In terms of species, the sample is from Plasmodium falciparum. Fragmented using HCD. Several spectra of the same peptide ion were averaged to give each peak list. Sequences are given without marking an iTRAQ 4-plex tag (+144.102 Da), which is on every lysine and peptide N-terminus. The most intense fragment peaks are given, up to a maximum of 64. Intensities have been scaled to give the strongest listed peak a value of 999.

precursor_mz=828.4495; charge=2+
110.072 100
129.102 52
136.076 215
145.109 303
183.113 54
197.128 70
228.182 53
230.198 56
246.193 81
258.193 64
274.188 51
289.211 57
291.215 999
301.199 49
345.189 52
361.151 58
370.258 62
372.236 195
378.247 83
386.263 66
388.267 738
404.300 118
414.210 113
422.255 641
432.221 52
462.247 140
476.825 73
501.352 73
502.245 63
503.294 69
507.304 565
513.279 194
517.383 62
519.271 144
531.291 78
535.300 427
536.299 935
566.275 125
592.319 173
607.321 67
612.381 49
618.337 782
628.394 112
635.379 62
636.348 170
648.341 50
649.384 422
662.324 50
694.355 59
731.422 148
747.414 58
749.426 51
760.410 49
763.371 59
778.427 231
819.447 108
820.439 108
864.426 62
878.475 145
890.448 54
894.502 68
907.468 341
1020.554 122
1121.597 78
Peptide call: INYTIEEINMK
Certainty: very high, 99%
Modifications: only the fixed ones; Calculated mass: 1654.8844 Da; Share of listed intensity explained: 66%; Order not fixed by the main ion series: none
Assigned peaks: 136.08: immonium Y; 145.11: whole tag; 230.20: a1; 258.19: b1; 274.19: y1-NH3; 291.22: y1; 372.24: b2; 422.26: y2; 507.30: a3; 519.27: y3-NH3; 535.30: b3; 536.30: y3; 618.34: b4-H2O; 636.35: b4; 649.38: y4; 731.42: b5-H2O; 749.43: b5; 760.41: y5-H2O; 778.43: y5; 819.45: parent-H2O++; 878.48: b6; 890.45: y6-NH3; 907.47: y6; 1020.55: y7; 1121.60: y8